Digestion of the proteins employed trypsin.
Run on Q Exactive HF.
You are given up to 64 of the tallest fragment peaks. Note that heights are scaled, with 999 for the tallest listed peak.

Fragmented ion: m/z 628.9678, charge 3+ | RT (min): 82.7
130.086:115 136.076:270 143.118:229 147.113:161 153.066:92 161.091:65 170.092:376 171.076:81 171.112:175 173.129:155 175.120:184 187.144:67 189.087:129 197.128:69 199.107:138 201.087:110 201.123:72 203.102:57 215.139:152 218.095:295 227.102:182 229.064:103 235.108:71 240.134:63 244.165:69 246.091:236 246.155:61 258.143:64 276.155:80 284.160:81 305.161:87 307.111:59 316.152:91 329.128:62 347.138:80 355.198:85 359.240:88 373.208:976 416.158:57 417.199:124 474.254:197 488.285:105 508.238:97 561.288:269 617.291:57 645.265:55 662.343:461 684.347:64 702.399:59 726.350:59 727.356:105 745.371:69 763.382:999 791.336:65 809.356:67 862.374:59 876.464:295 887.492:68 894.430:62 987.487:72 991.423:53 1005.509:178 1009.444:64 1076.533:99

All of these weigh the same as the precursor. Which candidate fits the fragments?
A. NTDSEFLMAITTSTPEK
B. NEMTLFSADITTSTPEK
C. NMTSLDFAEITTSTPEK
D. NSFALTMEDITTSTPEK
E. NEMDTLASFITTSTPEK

C: NMTSLDFAEITTSTPEK. How many b and y ions does each candidate match? 9 for A, 9 for B, 13 for C, 9 for D and 10 for E.

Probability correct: 0.99
Fragment annotation: 763.38: y7, 373.21: y3, 662.34: y6, 876.46: y8, 218.10: a2, 561.29: y5, 246.09: b2, 474.25: y4, 227.10: int PE, 1005.51: y9, 171.11: int TP-CO, 147.11: y1, 173.13: int SL-CO, 215.14: int IT, 199.11: int TP, 189.09: int TS, 417.20: int TSLD, 130.09: y1-NH3, 201.09: int AE, 229.06: b2-NH3, 1076.53: y10, 316.15: int SLD, 355.20: y3-H2O, 171.08: int TS-H2O, 276.16: y2, 347.14: b3, 987.49: y9-H2O, 201.12: int SL, 197.13: int IT-H2O, 745.37: y7-H2O, 809.36: b7, 187.14: int IT-CO, 161.09: int TS-CO, 791.34: b7-H2O, 258.14: y2-H2O, 329.13: b3-H2O, 862.37: b8-H2O, 203.10: int TT, 416.16: b4-H2O, 991.42: b9-H2O